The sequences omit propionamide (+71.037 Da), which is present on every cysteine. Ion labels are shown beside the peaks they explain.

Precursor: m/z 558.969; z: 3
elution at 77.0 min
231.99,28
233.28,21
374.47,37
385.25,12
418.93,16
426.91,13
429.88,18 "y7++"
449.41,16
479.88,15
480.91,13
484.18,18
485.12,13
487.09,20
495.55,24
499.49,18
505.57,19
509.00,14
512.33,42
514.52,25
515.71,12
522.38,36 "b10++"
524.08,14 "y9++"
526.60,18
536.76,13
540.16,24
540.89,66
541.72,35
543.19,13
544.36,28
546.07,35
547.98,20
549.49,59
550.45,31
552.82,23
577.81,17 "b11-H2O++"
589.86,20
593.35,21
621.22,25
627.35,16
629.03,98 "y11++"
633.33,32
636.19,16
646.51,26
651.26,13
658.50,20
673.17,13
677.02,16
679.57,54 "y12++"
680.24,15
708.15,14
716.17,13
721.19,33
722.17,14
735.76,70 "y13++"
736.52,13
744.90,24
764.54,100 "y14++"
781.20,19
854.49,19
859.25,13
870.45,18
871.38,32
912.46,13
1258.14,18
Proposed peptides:
#1 FGLTPISTPEEDLKK - 98%
Modified residues: none
Elemental formula: C76H123N17O25
Bond coverage: 7 of 14
Protein match: Hydroxylamine reductase (hcp, A0A4V1GLL1)
Location: 502-516
Observed mass: 1673.885 Da
Residues whose order the peaks leave open: P5-I6, S7-T8, P9-E10, E11-K15

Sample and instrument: The origin of the sample is Eubacterium maltosivorans. Eubacterium maltosivorans, a human intestinal acetogen, was grown on lactate plus acetate, on H2/CO2, or on glucose to find proteins involved in lactate use and in the Wood-Ljungdahl pathway. Cell proteomes from each growth condition (three biological replicates each) were compared. Cells harvested at late exponential phase; in-stage-tip preparation with DTT reduction, acrylamide alkylation, on-tip trypsin digestion on C18 membranes; nanoLC-MS/MS on an LTQ-Orbitrap XL. The sample: material: cells; time: late exponential phase. The peptides result from digestion with trypsin. How were the ions fragmented? By CID. Fragment tolerance: 0.5 m/z.